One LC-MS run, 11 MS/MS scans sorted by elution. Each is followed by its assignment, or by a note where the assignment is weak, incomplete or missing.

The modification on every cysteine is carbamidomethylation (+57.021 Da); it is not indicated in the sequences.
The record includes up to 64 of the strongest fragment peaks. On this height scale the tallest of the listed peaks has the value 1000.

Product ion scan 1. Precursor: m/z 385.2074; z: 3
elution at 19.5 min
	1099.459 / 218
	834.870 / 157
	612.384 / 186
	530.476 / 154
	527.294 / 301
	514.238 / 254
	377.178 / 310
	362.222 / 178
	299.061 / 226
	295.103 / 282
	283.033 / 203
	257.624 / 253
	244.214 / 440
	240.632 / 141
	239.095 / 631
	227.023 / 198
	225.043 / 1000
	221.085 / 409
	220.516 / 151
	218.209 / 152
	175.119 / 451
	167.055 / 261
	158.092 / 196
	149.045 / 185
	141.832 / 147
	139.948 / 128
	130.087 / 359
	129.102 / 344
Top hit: RIAEGIHSDR
How sure: fairly confident
Fragment ions:
158.092 → y1-NH3
175.119 → y1
257.624 → y4(2+)
377.178 → y3
514.238 → y4
527.294 → b5

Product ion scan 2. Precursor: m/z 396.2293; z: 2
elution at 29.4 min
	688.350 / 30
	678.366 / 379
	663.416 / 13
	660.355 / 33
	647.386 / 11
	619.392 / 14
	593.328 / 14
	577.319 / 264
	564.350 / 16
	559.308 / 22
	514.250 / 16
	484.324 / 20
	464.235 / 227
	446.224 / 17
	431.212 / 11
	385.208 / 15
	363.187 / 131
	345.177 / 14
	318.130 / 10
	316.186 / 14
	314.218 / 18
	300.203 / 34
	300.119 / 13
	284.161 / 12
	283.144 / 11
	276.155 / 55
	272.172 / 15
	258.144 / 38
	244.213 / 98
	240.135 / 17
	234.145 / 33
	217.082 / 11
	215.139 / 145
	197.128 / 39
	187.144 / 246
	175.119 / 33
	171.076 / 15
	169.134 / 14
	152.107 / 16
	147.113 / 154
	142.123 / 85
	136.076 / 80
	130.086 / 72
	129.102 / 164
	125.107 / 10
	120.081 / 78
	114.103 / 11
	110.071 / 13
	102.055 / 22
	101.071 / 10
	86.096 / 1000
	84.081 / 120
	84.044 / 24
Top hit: ITITSEK
How sure: leaning
Runners-up: LTLTSEK (doubtful)
The I/L forms fit the peaks equally well.
Fragment ions (first sequence):
84.044 → immonium E-H2O
84.081 → immonium K-NH3
86.096 → immonium L/I
102.055 → immonium E
129.102 → y1-H2O
130.086 → y1-NH3
147.113 → y1
187.144 → a2
197.128 → b2-H2O
215.139 → b2
217.082 → int SE
258.144 → y2-H2O
276.155 → y2
300.119 → int TSE-H2O
316.186 → int TIT
318.130 → int TSE
345.177 → y3-H2O
363.187 → y3
431.212 → int ITSE
446.224 → y4-H2O
464.235 → y4
559.308 → y5-H2O
577.319 → y5
660.355 → y6-H2O
678.366 → y6

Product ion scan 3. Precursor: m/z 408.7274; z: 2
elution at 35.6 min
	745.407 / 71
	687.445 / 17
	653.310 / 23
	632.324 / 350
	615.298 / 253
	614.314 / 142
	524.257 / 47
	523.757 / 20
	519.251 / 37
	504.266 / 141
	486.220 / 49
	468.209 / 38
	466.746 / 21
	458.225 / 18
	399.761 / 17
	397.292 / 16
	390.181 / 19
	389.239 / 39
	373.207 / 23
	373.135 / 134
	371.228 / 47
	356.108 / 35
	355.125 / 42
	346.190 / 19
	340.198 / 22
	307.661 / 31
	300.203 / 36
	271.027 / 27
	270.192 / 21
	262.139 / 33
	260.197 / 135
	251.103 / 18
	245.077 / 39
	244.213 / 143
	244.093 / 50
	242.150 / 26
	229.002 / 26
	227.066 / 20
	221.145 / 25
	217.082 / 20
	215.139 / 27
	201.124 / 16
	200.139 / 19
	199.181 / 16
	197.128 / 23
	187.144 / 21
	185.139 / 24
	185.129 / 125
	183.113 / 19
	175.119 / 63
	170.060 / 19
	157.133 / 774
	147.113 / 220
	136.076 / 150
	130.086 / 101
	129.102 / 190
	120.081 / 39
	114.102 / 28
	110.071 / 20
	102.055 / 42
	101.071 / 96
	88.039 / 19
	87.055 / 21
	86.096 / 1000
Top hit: ALQDEIK
How sure: confident
Fragment ions:
86.096 → immonium L/I
88.039 → immonium D
101.071 → immonium Q
102.055 → immonium E
129.102 → y1-H2O
130.086 → y1-NH3
147.113 → y1
157.133 → a2
185.129 → b2
217.082 → int DE-CO
227.066 → int DE-H2O
242.150 → int LQ
244.093 → int QD
245.077 → int DE
260.197 → y2
307.661 → y5-H2O(2+)
355.125 → int QDE-H2O
371.228 → y3-H2O
373.135 → int QDE
373.207 → y6(2+)
389.239 → y3
486.220 → int LQDE
504.266 → y4
614.314 → y5-H2O
615.298 → y5-NH3
632.324 → y5
653.310 → b6-NH3
745.407 → y6

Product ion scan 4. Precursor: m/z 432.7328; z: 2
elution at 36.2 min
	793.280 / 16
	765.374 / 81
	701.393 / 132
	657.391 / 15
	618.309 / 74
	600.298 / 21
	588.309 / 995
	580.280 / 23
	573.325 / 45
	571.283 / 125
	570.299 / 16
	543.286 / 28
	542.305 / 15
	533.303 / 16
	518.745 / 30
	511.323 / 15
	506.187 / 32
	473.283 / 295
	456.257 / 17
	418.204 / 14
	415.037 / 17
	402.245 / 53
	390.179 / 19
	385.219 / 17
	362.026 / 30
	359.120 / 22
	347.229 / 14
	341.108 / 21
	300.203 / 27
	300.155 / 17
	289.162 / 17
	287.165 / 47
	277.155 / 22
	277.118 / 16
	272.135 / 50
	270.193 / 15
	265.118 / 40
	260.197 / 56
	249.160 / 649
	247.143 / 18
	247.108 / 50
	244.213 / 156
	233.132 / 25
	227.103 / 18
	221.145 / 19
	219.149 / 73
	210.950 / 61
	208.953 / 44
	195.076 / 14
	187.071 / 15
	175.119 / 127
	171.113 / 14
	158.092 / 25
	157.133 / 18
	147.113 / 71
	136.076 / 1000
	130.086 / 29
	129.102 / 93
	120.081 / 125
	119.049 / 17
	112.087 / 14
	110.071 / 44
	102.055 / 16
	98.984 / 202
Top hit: none found

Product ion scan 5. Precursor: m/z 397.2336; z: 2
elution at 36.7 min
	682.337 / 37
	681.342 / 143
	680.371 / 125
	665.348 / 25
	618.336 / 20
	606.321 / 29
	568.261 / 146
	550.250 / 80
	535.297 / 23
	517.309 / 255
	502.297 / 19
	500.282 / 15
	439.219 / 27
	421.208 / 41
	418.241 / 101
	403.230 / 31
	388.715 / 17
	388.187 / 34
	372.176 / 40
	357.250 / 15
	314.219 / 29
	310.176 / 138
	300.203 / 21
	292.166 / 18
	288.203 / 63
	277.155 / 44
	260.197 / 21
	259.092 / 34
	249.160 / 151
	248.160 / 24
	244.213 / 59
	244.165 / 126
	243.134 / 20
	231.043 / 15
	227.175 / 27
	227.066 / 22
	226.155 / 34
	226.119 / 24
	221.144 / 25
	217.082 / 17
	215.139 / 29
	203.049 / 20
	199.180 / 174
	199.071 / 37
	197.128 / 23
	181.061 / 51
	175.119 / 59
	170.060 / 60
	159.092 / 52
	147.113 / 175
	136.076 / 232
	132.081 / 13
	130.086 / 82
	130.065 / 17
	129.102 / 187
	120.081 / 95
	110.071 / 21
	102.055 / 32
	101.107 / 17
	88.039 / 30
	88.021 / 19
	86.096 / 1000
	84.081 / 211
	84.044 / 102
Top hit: IYVGSVR
How sure: leaning
Fragment ions:
86.096 → immonium L/I
136.076 → immonium Y
175.119 → y1
249.160 → a2
277.155 → b2
388.715 → prec-NH3(2+)
418.241 → y4
500.282 → y5-NH3
517.309 → y5
680.371 → y6

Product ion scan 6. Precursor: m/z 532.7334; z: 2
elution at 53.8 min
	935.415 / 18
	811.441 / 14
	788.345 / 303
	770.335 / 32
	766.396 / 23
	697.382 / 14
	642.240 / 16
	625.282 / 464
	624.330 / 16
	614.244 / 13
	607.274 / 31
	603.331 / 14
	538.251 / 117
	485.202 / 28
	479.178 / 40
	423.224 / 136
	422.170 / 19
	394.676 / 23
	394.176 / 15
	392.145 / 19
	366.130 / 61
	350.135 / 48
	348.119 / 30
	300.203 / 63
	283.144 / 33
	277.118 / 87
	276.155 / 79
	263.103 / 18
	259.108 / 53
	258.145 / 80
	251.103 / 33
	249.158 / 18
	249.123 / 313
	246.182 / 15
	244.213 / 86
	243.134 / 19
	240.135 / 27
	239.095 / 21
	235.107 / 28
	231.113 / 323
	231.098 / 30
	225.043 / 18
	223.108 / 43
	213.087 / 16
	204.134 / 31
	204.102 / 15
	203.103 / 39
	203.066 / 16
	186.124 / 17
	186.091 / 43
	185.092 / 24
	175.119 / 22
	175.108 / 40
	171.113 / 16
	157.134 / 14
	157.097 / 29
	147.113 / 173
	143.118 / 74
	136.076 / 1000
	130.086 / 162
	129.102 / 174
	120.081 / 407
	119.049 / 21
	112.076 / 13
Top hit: EFYSDFEK
How sure: confident
Fragment ions:
120.081 → immonium F
129.102 → y1-H2O
130.086 → y1-NH3
136.076 → immonium Y
147.113 → y1
203.066 → int SD
223.108 → int YS-CO
235.107 → int DF-CO
249.123 → a2
251.103 → int YS
258.145 → y2-H2O
259.108 → b2-H2O
263.103 → int DF
276.155 → y2
277.118 → b2
348.119 → int YSD-H2O
350.135 → int SDF
366.130 → int YSD
392.145 → int DFE
394.676 → y6(2+)
422.170 → b3-H2O
423.224 → y3
479.178 → int SDFE
538.251 → y4
607.274 → y5-H2O
614.244 → a5
625.282 → y5
642.240 → b5
770.335 → y6-H2O
788.345 → y6
935.415 → y7

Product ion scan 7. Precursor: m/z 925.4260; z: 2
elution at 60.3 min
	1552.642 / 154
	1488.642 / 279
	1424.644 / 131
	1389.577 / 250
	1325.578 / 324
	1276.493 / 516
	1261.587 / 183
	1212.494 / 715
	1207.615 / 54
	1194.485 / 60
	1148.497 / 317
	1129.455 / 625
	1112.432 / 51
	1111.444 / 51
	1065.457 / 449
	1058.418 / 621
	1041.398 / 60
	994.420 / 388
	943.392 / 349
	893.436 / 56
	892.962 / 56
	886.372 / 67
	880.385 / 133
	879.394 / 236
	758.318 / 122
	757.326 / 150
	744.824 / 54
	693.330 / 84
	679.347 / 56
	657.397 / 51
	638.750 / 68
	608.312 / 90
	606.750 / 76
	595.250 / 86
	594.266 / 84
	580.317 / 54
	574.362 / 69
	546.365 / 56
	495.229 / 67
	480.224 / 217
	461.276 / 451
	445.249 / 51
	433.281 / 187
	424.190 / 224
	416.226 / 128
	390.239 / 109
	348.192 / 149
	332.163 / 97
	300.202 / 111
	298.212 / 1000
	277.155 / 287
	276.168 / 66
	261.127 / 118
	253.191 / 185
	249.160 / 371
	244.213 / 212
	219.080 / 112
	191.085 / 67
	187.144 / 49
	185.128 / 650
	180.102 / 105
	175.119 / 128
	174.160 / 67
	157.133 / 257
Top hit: unidentified

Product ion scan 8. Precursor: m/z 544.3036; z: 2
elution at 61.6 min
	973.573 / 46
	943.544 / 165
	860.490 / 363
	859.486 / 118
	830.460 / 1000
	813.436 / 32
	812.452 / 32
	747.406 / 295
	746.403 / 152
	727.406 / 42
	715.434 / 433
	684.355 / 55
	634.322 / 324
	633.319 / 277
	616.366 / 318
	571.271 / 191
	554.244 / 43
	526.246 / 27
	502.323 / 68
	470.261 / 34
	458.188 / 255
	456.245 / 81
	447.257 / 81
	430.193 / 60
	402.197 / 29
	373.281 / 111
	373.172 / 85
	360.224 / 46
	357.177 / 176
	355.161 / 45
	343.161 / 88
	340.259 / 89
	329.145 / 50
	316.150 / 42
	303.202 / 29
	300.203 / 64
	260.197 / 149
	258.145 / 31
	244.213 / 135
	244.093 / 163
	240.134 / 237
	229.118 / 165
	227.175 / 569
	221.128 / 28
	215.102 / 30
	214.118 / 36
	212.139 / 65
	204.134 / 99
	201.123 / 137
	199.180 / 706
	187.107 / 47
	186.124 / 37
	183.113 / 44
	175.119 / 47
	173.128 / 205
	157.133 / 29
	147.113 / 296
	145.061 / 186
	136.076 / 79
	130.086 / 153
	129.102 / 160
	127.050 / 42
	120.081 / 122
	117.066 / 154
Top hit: EVQVDSLIGK
How sure: leaning
Fragment ions:
129.102 → y1-H2O
130.086 → y1-NH3
147.113 → y1
186.124 → y2-H2O
187.107 → y2-NH3
201.123 → a2
204.134 → y2
229.118 → b2
357.177 → b3
456.245 → b4
554.244 → b5-NH3
571.271 → b5
859.486 → y8
Likely co-fragmented peptide: ILIIGESGVGK (2+, m/z 543.33): b2 227.175, y3 303.202, b3 340.259, y4 360.224, y5 447.257, y7 633.319, y8 746.403

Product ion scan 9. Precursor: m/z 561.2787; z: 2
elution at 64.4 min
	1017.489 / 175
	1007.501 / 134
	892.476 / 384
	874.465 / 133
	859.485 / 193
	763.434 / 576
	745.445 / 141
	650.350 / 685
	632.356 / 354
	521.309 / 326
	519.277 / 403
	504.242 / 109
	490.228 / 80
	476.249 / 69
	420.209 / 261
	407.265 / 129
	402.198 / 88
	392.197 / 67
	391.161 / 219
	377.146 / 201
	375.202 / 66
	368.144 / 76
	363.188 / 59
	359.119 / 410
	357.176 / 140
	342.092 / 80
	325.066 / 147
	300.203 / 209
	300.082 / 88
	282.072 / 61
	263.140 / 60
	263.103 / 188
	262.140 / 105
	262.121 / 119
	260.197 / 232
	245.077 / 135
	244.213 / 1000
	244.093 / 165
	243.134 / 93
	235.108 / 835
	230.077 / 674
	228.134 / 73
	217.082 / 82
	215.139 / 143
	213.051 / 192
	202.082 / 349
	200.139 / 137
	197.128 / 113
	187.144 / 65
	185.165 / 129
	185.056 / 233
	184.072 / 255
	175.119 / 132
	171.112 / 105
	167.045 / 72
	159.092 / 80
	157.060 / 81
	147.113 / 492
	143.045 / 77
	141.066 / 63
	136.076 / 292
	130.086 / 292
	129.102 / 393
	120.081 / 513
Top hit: NEIIDDM[Oxidation]KK
How sure: doubtful
Fragment ions:
129.102 → y1-H2O
130.086 → y1-NH3
147.113 → y1
244.093 → b2
357.176 → b3
1007.501 → y8

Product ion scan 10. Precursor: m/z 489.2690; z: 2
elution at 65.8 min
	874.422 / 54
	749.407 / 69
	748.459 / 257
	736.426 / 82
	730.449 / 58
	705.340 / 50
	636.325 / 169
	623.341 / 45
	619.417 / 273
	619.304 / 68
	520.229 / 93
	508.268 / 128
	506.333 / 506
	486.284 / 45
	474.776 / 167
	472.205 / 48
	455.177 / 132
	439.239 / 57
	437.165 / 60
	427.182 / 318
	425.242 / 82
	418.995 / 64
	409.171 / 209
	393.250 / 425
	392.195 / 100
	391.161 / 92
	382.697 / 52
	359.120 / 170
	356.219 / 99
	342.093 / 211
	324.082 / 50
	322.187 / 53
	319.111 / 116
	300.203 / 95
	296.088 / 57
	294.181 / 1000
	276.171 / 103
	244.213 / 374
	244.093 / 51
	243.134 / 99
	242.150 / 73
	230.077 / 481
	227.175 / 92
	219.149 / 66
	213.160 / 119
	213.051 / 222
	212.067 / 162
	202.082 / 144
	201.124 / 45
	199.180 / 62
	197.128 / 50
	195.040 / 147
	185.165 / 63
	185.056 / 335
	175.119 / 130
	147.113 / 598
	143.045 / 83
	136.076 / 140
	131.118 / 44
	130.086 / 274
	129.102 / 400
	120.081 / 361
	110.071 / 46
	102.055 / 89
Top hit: LDLNEFVK
How sure: leaning
Fragment ions:
102.055 → immonium E
120.081 → immonium F
129.102 → y1-H2O
130.086 → y1-NH3
147.113 → y1
201.124 → a2
393.250 → y3
619.304 → y5-NH3
636.325 → y5
749.407 → y6

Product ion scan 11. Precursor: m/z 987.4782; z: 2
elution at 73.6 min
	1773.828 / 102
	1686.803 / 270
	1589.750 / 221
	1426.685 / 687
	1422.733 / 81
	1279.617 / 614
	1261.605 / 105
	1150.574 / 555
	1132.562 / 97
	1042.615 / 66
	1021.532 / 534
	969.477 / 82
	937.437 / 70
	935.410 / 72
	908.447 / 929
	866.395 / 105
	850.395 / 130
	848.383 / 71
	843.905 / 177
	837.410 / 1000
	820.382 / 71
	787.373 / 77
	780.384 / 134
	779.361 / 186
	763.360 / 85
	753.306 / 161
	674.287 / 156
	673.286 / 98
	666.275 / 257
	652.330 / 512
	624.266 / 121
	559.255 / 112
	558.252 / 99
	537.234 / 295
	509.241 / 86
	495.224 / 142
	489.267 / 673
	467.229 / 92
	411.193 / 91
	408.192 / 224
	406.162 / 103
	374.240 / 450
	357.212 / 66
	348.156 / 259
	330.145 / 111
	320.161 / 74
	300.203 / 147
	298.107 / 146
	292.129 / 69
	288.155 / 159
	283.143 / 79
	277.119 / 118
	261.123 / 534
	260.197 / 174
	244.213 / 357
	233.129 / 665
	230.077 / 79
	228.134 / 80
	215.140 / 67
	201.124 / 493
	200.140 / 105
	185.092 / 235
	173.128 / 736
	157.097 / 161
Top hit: unassigned

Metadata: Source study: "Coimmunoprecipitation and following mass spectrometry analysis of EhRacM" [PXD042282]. The sample was obtained from Entamoeba histolytica HM-1:IMSS. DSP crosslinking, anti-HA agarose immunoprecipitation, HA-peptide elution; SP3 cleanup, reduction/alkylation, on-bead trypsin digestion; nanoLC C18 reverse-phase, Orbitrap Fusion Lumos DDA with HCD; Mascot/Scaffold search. Conditions of this sample: strain: HM-1:IMSS; material: trophozoites; genotype: empty vector (pEhEx-HA mock); treatment: DSP crosslinking; medium: BIS medium; extract: anti-HA co-immunoprecipitation eluate. Protease for the digest: trypsin. Measured on Orbitrap Fusion Lumos.